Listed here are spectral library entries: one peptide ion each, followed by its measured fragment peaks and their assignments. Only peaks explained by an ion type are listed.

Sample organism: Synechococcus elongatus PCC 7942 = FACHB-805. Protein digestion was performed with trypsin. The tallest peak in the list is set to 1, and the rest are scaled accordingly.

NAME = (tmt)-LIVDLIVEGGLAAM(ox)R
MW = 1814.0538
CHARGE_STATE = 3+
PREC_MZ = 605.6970
# peak_mz;Relative intensity;label
112.087;0.01;Imm-R-NH3
158.092;0.03;y(1)-NH3
169.061;0.02;int. EG-H2O
175.119;0.12;y(1)
185.129;0.01;int. LA
185.165;0.02;int. IV-CO
187.072;0.01;int. EG
201.124;0.06;int. DL-CO
213.160;0.01;int. IV
215.103;0.02;int. VD
228.135;0.02;int. GGL
229.119;0.06;int. DL
230.170;0.09;whole tag
242.150;0.01;int. GLA
244.093;0.02;int. EGG
258.156;0.02;y(2)-CH4SO
286.140;0.02;int. VEG
299.171;0.02;int. GGLA
305.128;0.01;y(2)-NH3
315.260;0.04;a(1)
322.154;0.01;y(2)
329.194;0.05;y(3)-CH4SO
343.254;0.11;b(1)
376.166;0.01;y(3)-NH3
393.192;0.05;y(3)
400.231;0.10;y(4)-CH4SO
428.343;0.02;a(2)
456.338;0.16;b(2)
464.229;0.09;y(4)
513.315;0.03;y(5)-CH4SO
555.407;0.09;b(3)
570.336;0.10;y(6)-CH4SO
577.313;0.01;y(5)
627.358;0.36;y(7)-CH4SO
634.335;0.03;y(6)
670.434;1.00;b(4)
691.356;0.14;y(7)
755.524;0.05;a(5)
756.400;0.27;y(8)-CH4SO
783.518;0.67;b(5)
820.398;0.09;y(8)
855.469;0.18;y(9)-CH4SO
868.608;0.02;a(6)
896.602;0.21;b(6)
919.466;0.03;y(9)
995.671;0.02;b(7)
P(correct): 0.90

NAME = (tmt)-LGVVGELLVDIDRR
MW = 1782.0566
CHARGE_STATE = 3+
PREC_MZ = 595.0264
# peak_mz;Relative intensity;label
112.087;0.13;Imm-R-NH3
158.092;0.09;y(1)-NH3
166.114;1.00;y(2)²⁺
175.119;0.82;y(1)
187.071;0.11;int. GE
199.181;0.08;int. LL-CO
227.175;0.05;int. LL
230.170;0.78;whole tag
280.169;0.34;y(4)²⁺
286.140;0.05;int. VGE
300.156;0.06;int. GEL
313.210;0.08;y(2)-H2O
314.194;0.15;y(2)-NH3
315.259;0.11;a(1)
331.220;0.36;y(2)
343.254;0.17;b(1)
387.218;0.07;y(6)²⁺
400.276;0.25;b(2)
429.221;0.07;y(3)-NH3
443.759;0.08;y(7)²⁺
471.350;0.22;a(3)
499.344;0.53;b(3)
500.302;0.09;y(8)²⁺
541.322;0.08;y(4)-H2O
542.304;0.11;y(4)-NH3
559.333;0.05;y(4)
598.412;0.26;b(4)
642.869;0.07;y(11)²⁺
655.435;0.38;b(5)
656.348;0.08;y(5)-H2O
657.329;0.13;y(5)-NH3
674.360;0.09;y(5)
720.915;0.08;y(13)²⁺
755.415;0.08;y(6)-H2O
756.399;0.16;y(6)-NH3
756.482;0.19;a(6)
773.428;0.09;y(6)
784.477;0.92;b(6)
869.485;0.09;y(7)-NH3
869.561;0.08;a(7)
897.562;0.34;b(7)
1010.644;0.11;b(8)
1168.640;0.06;y(10)-NH3
1224.740;0.08;b(10)
P(correct): 0.99

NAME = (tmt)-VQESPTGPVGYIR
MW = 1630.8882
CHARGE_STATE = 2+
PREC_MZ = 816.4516
# peak_mz;Relative intensity;label
112.087;0.04;Imm-R-NH3
136.076;0.13;Imm-Y
155.082;0.03;int. GP
157.108;0.03;y(1)-H2O
158.093;0.07;y(1)-NH3
169.134;0.05;int. PV-CO
175.119;0.37;y(1)
197.129;0.04;int. PV
230.170;1.00;whole tag
254.150;0.03;int. GPV
271.176;0.10;y(2)-NH3
288.203;0.03;y(2)
301.244;0.32;a(1)
329.239;0.32;b(1)
457.297;0.19;b(2)
491.261;0.04;y(4)-NH3
508.287;0.04;y(4)
558.344;0.09;a(3)
586.340;0.20;b(3)
645.378;0.06;a(4)
655.362;0.04;b(4)-H2O
673.371;0.22;b(4)
704.405;0.04;y(6)
761.431;0.06;y(7)
807.945;0.12;prec-NH3²⁺
843.480;0.05;a(6)
871.475;0.06;b(6)
928.497;0.14;b(7)
942.503;0.05;y(9)-NH3
959.532;0.16;y(9)
1046.566;0.16;y(10)
1047.564;0.18;y(10) isotope
1096.620;0.04;a(9)
1124.615;0.05;b(9)
1175.607;0.08;y(11)
1176.610;0.08;y(11) isotope
1181.642;0.05;b(10)
1286.645;0.06;y(12)-NH3
1303.673;0.14;y(12)
1304.671;0.22;y(12) isotope
1344.694;0.04;b(11)
P(correct): 0.99

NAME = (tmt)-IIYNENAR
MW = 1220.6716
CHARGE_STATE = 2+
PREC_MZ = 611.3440
# peak_mz;Relative intensity;label
112.087;0.08;Imm-R-NH3
136.076;0.08;Imm-Y
157.109;0.03;y(1)-H2O
158.093;0.08;y(1)-NH3
175.119;0.29;y(1)
229.130;0.05;y(2)-NH3
230.170;1.00;whole tag
246.156;0.03;y(2)
315.259;0.09;a(1)
343.174;0.04;y(3)-NH3
343.254;0.16;b(1)
360.199;0.04;y(3)
456.338;0.12;b(2)
586.258;0.02;y(5)-NH3
603.285;0.02;y(5)
619.404;0.07;b(3)
705.449;0.02;a(4)
733.446;0.08;b(4)
766.349;0.06;y(6)
834.490;0.03;a(5)
862.489;0.07;b(5)
879.431;0.11;y(7)
976.532;0.02;b(6)
P(correct): 0.99

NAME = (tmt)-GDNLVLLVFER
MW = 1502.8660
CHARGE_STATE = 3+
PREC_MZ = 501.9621
# peak_mz;Relative intensity;label
112.087;0.04;Imm-R-NH3
120.081;0.14;Imm-F
158.092;0.08;y(1)-NH3
175.119;0.38;y(1)
185.165;0.10;int. LV-CO
199.181;0.12;int. LL-CO
213.160;0.08;int. LV
219.149;0.04;int. VF-CO
226.119;0.02;y(3)²⁺
227.175;0.14;int. LL
230.170;0.17;whole tag
247.144;0.04;int. VF
249.123;0.06;int. FE-CO
277.118;0.09;int. FE
287.135;0.10;y(2)-NH3
287.192;0.02;b(1)
304.162;0.04;y(2)
326.244;0.06;int. LVL
360.229;0.01;int. LVF
402.219;0.26;b(2)
434.203;0.14;y(3)-NH3
451.230;0.25;y(3)
488.267;0.14;a(3)
499.235;0.02;b(3)-NH3
516.262;1.00;b(3)
533.271;0.03;y(4)-NH3
550.299;0.40;y(4)
600.348;0.02;y(10)-H2O²⁺
601.351;0.50;a(4)
612.318;0.01;b(4)-NH3
629.346;0.86;b(4)
646.358;0.01;y(5)-NH3
663.383;0.31;y(5)
700.418;0.07;a(5)
711.390;0.01;b(5)-NH3
728.414;0.31;b(5)
759.443;0.02;y(6)-NH3
776.467;0.46;y(6)
813.503;0.01;a(6)
841.497;0.10;b(6)
875.535;0.07;y(7)
P(correct): 0.99

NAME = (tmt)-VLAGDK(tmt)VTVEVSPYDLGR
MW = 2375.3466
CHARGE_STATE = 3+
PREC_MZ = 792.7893
# peak_mz;Relative intensity;label
112.087;0.06;Imm-R-NH3
136.076;0.09;Imm-Y
158.093;0.10;y(1)-NH3
175.119;0.27;y(1)
201.124;0.03;int. VT
215.114;0.07;y(2)-NH3
229.118;0.03;int. VE
230.170;0.83;whole tag
232.141;0.06;y(2)
301.244;0.27;a(1)
328.198;0.05;y(3)-NH3
329.239;0.43;b(1)
345.225;1.00;y(3)
376.151;0.18;int. PYD
414.327;0.03;a(2)
442.323;0.21;b(2)
443.224;0.03;y(4)-NH3
460.252;0.06;y(4)
463.182;0.07;int. SPYD
513.360;0.12;b(3)
521.837;0.16;b(6)²⁺
570.382;0.05;b(4)
571.371;0.18;b(7)²⁺
612.891;0.06;b(8)-H2O²⁺
621.895;0.22;b(8)²⁺
662.423;0.04;b(9)-H2O²⁺
671.430;0.13;b(9)²⁺
685.408;0.34;b(5)
703.341;0.03;y(6)-NH3
720.368;0.12;y(6)
735.951;0.42;b(10)²⁺
785.483;0.14;b(11)²⁺
786.786;0.05;prec-H2O³⁺
807.399;0.13;y(7)
819.995;0.11;b(12)-H2O²⁺
829.001;0.18;b(12)²⁺
846.480;0.28;y(13)²⁺
906.468;0.16;y(8)
932.504;0.07;y(15)²⁺
968.024;0.11;y(16)²⁺
1016.572;0.14;b(15)²⁺
1024.565;0.16;y(17)²⁺
1035.511;0.13;y(9)
1134.580;0.10;y(10)
1235.627;0.19;y(11)
1334.695;0.06;y(12)
P(correct): 0.99